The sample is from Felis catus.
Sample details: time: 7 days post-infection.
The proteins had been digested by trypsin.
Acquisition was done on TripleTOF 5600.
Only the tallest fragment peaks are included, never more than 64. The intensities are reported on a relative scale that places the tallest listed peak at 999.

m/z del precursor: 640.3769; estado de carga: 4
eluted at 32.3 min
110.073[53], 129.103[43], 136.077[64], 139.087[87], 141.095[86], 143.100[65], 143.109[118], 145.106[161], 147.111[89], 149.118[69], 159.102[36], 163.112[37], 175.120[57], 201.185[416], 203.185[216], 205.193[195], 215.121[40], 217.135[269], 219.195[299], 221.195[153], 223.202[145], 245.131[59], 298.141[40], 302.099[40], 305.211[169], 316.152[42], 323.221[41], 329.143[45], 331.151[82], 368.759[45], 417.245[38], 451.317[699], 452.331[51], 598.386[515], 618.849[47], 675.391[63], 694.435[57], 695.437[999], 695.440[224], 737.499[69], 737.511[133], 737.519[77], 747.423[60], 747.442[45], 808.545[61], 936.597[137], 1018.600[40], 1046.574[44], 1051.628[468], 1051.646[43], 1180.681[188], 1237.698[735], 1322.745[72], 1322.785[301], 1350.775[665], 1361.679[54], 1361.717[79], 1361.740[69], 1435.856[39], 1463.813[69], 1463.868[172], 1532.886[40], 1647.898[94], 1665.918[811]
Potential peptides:
  [iTRAQ8plex]-K[iTRAQ8plex]AQDEGLLSDVVPFK[iTRAQ8plex] (0.99)
PTMs: an iTRAQ 8-plex tag on the N-terminus, an iTRAQ 8-plex tag on K1 and an iTRAQ 8-plex tag on K15; Chemical formula: C95[13C]21H192N27[15N]3O33; Theoretical neutral mass: 2557.4884 Da; Precursor mass error: -3.9 ppm; Share of listed intensity explained: 52%; Bond coverage: 12 of 14; Protein: Trifunctional enzyme subunit beta, mitochondrial (HADHB, A0ABI7XL76); Protein's organism: Felis catus; Neutral mass: 2557.478 Da; Order not fixed by the main ion series: S9-D10
Marked peaks:
451.317,y1 +K[iTRAQ8plex]
598.386,y2 +F
695.440,y3 +P
737.511,b1 +[iTRAQ8plex]-K[iTRAQ8plex]
808.545,b2 +A
936.597,b3 +Q
1051.628,b4 +D
1180.681,b5 +E
1237.698,b6 +G
1350.775,b7 +L
1463.868,b8 +L
1665.918,b10 +SD
1532.886,b9-H2O
1647.898,b10-H2O
1322.785,a7
302.099,int DEG
305.211,cleaved tag